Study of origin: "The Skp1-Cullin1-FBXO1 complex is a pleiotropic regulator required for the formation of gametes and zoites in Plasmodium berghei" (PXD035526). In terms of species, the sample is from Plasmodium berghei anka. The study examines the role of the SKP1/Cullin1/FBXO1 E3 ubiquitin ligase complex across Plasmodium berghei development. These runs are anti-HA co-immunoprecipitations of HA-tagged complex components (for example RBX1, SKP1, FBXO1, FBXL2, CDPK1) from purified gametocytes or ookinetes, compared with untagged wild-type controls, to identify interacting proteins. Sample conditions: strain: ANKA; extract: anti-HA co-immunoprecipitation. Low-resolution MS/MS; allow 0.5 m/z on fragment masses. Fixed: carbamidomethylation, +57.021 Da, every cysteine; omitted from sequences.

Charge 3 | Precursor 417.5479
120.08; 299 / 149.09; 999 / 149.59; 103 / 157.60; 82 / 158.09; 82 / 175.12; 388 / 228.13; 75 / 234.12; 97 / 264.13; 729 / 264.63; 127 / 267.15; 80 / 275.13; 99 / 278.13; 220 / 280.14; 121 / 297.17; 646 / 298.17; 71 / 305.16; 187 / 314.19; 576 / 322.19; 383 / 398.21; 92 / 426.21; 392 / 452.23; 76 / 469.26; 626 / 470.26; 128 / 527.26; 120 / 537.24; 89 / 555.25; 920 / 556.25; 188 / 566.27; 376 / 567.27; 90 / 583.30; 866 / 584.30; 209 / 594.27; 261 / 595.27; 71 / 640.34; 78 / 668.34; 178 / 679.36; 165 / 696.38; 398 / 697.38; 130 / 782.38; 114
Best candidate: unknown
Neutral mass: 1249.622 Da